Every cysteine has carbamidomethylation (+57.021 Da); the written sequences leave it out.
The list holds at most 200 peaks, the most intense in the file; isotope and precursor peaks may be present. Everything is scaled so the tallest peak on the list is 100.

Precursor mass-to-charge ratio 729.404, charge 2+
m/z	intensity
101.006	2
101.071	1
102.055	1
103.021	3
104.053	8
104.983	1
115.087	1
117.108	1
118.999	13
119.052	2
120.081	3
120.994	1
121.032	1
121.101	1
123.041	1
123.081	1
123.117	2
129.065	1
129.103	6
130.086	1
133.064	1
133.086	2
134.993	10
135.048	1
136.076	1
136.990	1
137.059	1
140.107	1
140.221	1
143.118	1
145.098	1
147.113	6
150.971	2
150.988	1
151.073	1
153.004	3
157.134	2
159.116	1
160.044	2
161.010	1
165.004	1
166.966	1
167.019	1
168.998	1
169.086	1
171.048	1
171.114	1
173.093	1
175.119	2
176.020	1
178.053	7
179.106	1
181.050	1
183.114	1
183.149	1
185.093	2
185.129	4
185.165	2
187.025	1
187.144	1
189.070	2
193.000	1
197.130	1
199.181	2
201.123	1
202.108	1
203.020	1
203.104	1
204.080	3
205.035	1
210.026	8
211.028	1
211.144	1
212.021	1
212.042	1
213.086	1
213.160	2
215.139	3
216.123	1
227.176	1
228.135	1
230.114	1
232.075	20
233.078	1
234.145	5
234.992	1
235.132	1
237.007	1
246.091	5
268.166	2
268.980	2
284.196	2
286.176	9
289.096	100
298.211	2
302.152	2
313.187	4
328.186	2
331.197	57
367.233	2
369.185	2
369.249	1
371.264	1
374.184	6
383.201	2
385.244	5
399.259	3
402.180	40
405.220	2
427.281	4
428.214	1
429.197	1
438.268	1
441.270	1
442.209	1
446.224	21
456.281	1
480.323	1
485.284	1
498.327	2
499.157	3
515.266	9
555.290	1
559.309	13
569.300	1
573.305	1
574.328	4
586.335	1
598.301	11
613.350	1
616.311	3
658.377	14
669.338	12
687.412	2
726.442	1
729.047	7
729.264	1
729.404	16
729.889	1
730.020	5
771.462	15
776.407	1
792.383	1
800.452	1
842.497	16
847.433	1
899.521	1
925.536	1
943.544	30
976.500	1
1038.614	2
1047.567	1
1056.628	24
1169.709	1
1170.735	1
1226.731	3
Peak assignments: 147.113: y1 +K, 234.145: y2 +S, 331.197: y3 +P, 446.224: y4 +D, 559.309: y5 +I, 658.377: y6 +V, 771.462: y7 +I, 842.497: y8 +A, 943.544: y9 +T, 1056.628: y10 +L, 1169.709: y11 +L, 1226.731: y12 +G, 232.075: b2 +(carb)-GM, 289.096: b3 +G, 402.180: b4 +L, 515.266: b5 +L, 616.311: b6 +T, 129.103: y1-H2O, 130.086: y1-NH3, 313.187: y3-H2O, 428.214: y4-H2O, 429.197: y4-NH3, 925.536: y9-H2O, 1038.614: y10-H2O, 598.301: b6-H2O, 669.338: b7-H2O, 204.080: a2, 374.184: a4, 729.404: prec^2, 143.118: GL-CO internal, 145.098: TA-CO internal, 157.134: AI-CO internal, 171.114: GL internal, 173.093: TA internal, 185.093: PS internal, 185.129: AI internal, 185.165: IV-CO internal, 187.144: LT-CO internal, 189.070: MG internal, 197.130: LT-H2O internal, 199.181: LL-CO internal, 213.086: DP internal, 213.160: IV internal, 215.139: LT internal, 227.176: LL internal, 268.166: LTA-H2O internal, 284.196: GLL internal, 286.176: LTA internal, 302.152: MGL internal, 328.186: VID internal, 385.244: GLLT internal, 399.259: LLTA internal, 441.270: IVID internal, 104.053: Imm-M, 233.078: b2 iso1
Candidate: (carb)-GMGLLTAIVIDPSK
Estimated confidence: 0.90
PTMs: carbamylation on the N-terminus
Bond coverage: 12 of 13
Source protein: Ornithine aminotransferase (CAR2, P07991)
Residues: 356-369

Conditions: Species listed for the study: Chlamydomonas reinhardtii and Saccharomyces cerevisiae. Recorded for this sample: material: cell lysate; medium: full medium with 2% glucose; extract: GFP-Trap co-immunoprecipitation, on-bead tryptic digest. Protein digestion was performed with trypsin. The instrument in this experiment was Q Exactive HF. Charge deconvolution was applied to those fragments whose charge was readable.